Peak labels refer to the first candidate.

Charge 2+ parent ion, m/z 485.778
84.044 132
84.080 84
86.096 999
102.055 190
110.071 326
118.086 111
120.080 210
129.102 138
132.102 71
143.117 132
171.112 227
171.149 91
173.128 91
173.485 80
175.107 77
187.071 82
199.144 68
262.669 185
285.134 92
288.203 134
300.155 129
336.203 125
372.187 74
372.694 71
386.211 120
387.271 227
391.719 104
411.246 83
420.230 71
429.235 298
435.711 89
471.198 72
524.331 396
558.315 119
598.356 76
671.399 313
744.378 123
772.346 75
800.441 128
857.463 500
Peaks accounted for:
y1 +L	132.102
y2 +R	288.203
y3 +V	387.271
y4 +H	524.331
y4++	262.669
y5 +F	671.399
y5++	336.203
y6 +E	800.441
y7 +G	857.463
y7++	429.235
b2 +LG	171.112
b3 +E	300.155
b7++	420.230
y6-H2O++	391.719
a2	143.117
int GE	187.071
int FH	285.134
int GEFH	471.198
E-H2O immonium	84.044
L/I immonium	86.096
E immonium	102.055
H immonium	110.071
F immonium	120.080
Assignment: LGEFHVRL
ID confidence: 99%
Monoisotopic mass: 969.5396 Da
Intensity explained: 77%
Cleavages seen: 7 of 7
Precursor neutral mass: 969.541 Da
Stretches of unproven order: none

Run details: Species of origin: Homo sapiens. Sample conditions: run type: fraction series; strain: SK-N-MC expressing HLA-A*02:01; material: cells; health: Ewing sarcoma; treatment: interferon gamma; dose: 100 IU/mL; time: 24 h; extract: HLA class I peptides (bb7.2 immunoprecipitation); fraction: 5. Sample preparation did not include digestion with a protease. Note that the data were acquired on Orbitrap Fusion with HCD fragmentation.